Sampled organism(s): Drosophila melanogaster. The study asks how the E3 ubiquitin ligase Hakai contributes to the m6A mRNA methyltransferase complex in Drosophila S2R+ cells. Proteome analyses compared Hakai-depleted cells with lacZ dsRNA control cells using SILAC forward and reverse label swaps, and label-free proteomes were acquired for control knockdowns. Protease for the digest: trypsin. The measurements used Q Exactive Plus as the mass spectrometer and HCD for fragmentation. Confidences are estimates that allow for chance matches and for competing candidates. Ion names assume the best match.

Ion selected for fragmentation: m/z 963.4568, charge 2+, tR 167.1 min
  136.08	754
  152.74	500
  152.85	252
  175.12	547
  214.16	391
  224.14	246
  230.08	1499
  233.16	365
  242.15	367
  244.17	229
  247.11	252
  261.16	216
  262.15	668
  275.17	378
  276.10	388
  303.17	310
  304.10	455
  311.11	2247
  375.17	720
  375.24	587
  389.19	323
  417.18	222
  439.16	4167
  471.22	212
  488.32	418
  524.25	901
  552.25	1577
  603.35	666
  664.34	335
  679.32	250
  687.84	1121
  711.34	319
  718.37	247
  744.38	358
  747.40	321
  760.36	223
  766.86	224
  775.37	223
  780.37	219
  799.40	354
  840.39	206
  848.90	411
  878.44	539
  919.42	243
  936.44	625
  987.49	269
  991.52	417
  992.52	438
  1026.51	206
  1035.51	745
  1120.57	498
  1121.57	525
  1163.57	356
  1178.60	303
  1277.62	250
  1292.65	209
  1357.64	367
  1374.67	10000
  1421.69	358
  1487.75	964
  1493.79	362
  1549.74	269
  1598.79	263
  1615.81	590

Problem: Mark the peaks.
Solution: {"136.08": "imm. Y", "175.12": "y1", "214.16": "int(QL-28)", "242.15": "int(QL)", "247.11": "b2-64", "262.15": "y2", "276.10": "int(M[Oxidation]Q)", "311.11": "b2", "375.17": "b3-64", "375.24": "y3", "389.19": "int(M[Oxidation]QL)", "439.16": "b3", "488.32": "y4", "524.25": "a4", "552.25": "b4", "603.35": "y5", "679.32": "y11-17^2+", "687.84": "y11^2+", "718.37": "y6", "744.38": "y12^2+", "799.40": "y13-18^2+", "919.42": "y7-17", "936.44": "y7", "1035.51": "y8", "1163.57": "y9", "1277.62": "y10", "1357.64": "y11-17", "1374.67": "y11", "1487.75": "y12", "1598.79": "y13-17", "1615.81": "y13"}

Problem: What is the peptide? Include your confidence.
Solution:
1) YM[Oxidation]QLPNQVW[Dioxidation]DDIISR (prob. 90%)